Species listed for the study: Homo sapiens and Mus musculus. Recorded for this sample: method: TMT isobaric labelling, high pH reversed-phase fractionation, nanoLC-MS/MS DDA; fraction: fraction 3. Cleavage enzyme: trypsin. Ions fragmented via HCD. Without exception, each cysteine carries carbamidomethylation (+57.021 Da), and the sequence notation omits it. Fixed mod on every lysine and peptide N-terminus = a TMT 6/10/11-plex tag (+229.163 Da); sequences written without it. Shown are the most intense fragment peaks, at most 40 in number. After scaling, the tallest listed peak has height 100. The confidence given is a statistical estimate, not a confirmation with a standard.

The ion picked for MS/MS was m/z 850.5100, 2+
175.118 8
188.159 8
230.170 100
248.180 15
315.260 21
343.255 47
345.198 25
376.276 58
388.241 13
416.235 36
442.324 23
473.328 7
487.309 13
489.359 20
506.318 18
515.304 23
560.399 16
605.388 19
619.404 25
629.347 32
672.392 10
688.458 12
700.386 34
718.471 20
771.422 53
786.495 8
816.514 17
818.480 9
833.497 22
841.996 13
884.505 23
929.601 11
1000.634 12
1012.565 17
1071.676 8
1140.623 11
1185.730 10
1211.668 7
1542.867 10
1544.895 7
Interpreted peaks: cleaved tag 230.170 | b1 345.198 | y1 376.276 | a2 388.241 | b2 416.235 | a3 487.309 | y2 489.359 | b3 515.304 | y3 560.399 | b4 629.347 | a5 672.392 | y4 688.458 | b5 700.386 | b6 771.422 | y5 816.514 | precursor-NH3^2 841.996 | b7 884.505 | y6 929.601 | y7 1000.634 | b8 1012.565 | y8 1071.676 | b9 1140.623 | b10 1211.668
Suggested sequence: DAVNAAIQQAIK, high, 99%
Formula: C69[13C]8H132N18[15N]2O22
Theoretical neutral mass: 1699.0034 Da
Precursor mass error: +1.2 ppm
Matched intensity: 67%
Precursor neutral mass: 1699.005 Da
Order taken from the database: none